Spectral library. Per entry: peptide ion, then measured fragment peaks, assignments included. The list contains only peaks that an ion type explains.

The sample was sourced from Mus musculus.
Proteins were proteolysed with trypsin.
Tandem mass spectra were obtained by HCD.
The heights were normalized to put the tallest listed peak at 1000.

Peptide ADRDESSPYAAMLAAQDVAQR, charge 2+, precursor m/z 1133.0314
[473.283, 1000] y4
[1040.000, 855] y19²⁺
[1792.781, 680] b17
[1504.758, 337] y14
[175.119, 324] y1
[1124.027, 288] parent-H2O²⁺
[458.199, 262] b4
[1678.815, 238] y16
[587.242, 207] b5
[1807.865, 176] y17
[858.444, 146] y8
[1173.604, 136] y11
[761.305, 128] b7
[2090.957, 127] b20
[1102.568, 117] y10
[787.406, 114] y7
[971.527, 103] y9
[1407.633, 100] b13
[374.215, 100] y3
[1478.655, 99] b14
[1591.790, 96] y15
[1244.647, 95] y12
[1294.535, 92] b12
[1163.494, 85] b11
[1092.457, 76] b10
[343.172, 76] b3
[1031.490, 72] y19-NH3²⁺
[1922.902, 72] y18
[286.151, 66] y2-NH3
[357.187, 63] y3-NH3
[1549.699, 63] b15
[588.317, 59] y5
[1021.420, 57] b9
[674.274, 55] b6
[559.247, 53] a5
[1891.861, 51] b18
[716.373, 50] y6
Est. probability: 99%

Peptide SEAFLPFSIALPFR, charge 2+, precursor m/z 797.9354
[1047.600, 1000] y9
[288.119, 491] b3
[217.082, 271] b2
[120.081, 261] Imm-F
[419.239, 140] y3
[1160.685, 124] y10
[435.188, 110] b4
[407.192, 107] a4
[175.119, 100] y1
[803.477, 79] y7
[217.134, 77] int. PF-CO
[219.113, 73] int. AF
[191.118, 69] int. AF-CO
[201.123, 66] int. SI
[603.365, 64] y5
[950.554, 55] y8
[189.087, 55] a2
[270.109, 53] b3-H2O
[245.128, 52] int. PF
[402.213, 45] y3-NH3
[417.175, 45] b4-H2O
Est. probability: 99%

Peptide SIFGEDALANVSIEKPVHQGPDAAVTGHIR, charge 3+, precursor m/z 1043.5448
[1148.615, 1000] y22²⁺
[1554.814, 819] y15
[1006.540, 761] y19²⁺
[1093.576, 718] y11
[824.475, 621] y8
[1113.093, 604] y21²⁺
[1360.708, 513] y13 2nd isotope
[1359.706, 461] y13 isotope
[1205.157, 411] y23²⁺
[1391.227, 372] y27²⁺
[841.959, 371] y16²⁺
[1358.696, 346] y13
[1298.193, 344] y25²⁺
[1240.681, 315] y24²⁺
[449.167, 287] int. FGED
[777.910, 278] y15²⁺
[1221.637, 265] y12
[1056.071, 262] y20²⁺
[1204.616, 241] y12-NH3
[702.309, 229] b7-H2O
[1036.555, 224] y10
Est. probability: 99%